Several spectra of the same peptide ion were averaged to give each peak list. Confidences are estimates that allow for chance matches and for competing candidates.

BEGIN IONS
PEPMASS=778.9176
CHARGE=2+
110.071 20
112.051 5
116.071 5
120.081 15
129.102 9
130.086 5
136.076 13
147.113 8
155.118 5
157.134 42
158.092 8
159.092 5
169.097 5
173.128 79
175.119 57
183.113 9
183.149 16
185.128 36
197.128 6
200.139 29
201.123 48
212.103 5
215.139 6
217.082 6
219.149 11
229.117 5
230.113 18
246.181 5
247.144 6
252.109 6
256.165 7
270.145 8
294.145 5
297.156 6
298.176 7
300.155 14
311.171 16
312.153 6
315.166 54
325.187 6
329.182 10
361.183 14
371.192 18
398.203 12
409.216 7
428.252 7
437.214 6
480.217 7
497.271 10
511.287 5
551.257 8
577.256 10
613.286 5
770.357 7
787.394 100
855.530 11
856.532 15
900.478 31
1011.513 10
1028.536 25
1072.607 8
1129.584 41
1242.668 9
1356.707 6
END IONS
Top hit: SINLTQLPISEADR
Posterior probability: 0.99
Chemical formula: C66H113N19O24 | Calculated monoisotopic mass: 1555.8206 Da | Matched intensity: 59% | Source protein: Hydrogenase-1 operon protein HyaF (hyaF, P19932) | Taxon: Escherichia coli | Residues the ladder does not order: S1-I2, P8-I9, S10-E11, A12-D13
Identified fragments:
158.09	y1-17
173.13	a2
175.12	y1
183.11	b2-18
197.13	int LT-18
201.12	b2
212.10	int TQ-18
215.14	int LT
217.08	int SE
230.11	int TQ
297.16	b3-18
298.18	int PIS
311.17	int NLT-18
315.17	b3
329.18	int NLT
361.18	y3
428.25	b4
511.29	b5-18
577.26	y5
613.29	int PISEAD
787.39	y7
900.48	y8
1011.51	y9-17
1028.54	y9
1129.58	y10
1242.67	y11
1356.71	y12

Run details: The sample was sourced from Escherichia coli. Precursors were fragmented using HCD.